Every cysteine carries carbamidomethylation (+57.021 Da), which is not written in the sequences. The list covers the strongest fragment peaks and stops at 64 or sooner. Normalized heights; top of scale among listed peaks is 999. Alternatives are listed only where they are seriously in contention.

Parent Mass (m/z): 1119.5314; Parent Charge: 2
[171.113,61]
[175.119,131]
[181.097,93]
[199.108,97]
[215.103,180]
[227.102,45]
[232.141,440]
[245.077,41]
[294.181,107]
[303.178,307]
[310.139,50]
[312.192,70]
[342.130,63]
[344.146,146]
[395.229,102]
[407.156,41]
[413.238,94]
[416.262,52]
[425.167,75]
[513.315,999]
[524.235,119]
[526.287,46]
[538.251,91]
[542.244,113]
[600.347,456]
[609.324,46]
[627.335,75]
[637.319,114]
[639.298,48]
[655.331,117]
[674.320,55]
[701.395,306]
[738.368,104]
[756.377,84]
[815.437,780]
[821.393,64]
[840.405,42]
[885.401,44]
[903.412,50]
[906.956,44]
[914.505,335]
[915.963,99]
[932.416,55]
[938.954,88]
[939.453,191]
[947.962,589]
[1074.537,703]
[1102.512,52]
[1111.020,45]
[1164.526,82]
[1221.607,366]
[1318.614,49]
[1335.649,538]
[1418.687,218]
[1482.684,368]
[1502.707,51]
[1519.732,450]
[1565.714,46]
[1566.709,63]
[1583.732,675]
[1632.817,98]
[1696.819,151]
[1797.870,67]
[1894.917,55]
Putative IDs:
* VDEPTLTM(ox)NFCVNTSPLAGR [99%]
Mods: oxidation on M8
Backbone bonds with an ion: 18 of 19
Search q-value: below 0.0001
Residues whose order the peaks leave open: V1-D2
Fragment annotation: 175.119 y1 +R, 232.141 y2 +G, 303.178 y3 +A, 416.262 y4 +L, 513.315 y5 +P, 600.347 y6 +S, 701.395 y7 +T, 815.437 y8 +N, 914.505 y9 +V, 1074.537 y10 +C, 1221.607 y11 +F, 1335.649 y12 +N, 1482.684 y13 +M(ox), 1583.732 y14 +T, 1696.819 y15 +L, 1797.870 y16 +T, 1894.917 y17 +P, 947.962 y17++, 215.103 b2 +VD, 344.146 b3 +E, 542.244 b5 +PT, 655.331 b6 +L, 756.377 b7 +T, 903.412 b8 +M(ox), 1164.526 b10 +NF, 1318.614 y12-NH3, 1418.687 y13-CH4SO, 1519.732 y14-CH4SO, 1565.714 y14-H2O, 1566.709 y14-NH3, 1632.817 y15-CH4SO, 840.405 y15-NH3++, 915.963 y17-CH4SO++, 938.954 y17-H2O++, 939.453 y17-NH3++, 524.235 b5-H2O, 637.319 b6-H2O, 738.368 b7-H2O, 885.401 b8-H2O, 627.335 a6, 1111.020 parent-NH3++, 171.113 int(PT-CO), 181.097 int(PT-H2O), 199.108 int(PT), 227.102 int(EP), 245.077 int(DE), 294.181 int(PTL-H2O), 312.192 int(PTL), 342.130 int(DEP), 413.238 int(PTLT), 674.320 int(PTLTM(ox)N)

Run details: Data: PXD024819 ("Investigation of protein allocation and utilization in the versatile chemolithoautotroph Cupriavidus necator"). Taxonomy: Cupriavidus necator H16. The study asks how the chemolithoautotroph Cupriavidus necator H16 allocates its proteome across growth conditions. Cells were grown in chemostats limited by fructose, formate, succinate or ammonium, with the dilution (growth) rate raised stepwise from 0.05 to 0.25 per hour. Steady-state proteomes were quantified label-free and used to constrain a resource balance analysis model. Sample conditions: strain: H16 (DSM 428); genome: GCA_000009285.2; material: whole cells; setting: chemostat steady state; medium: minimal medium, ammonium limitation (fructose carbon source); dilution rate: 0.25 per hour. Enzymatic digestion was performed using trypsin. Fragment spectra were generated by HCD and measured on Q Exactive HF.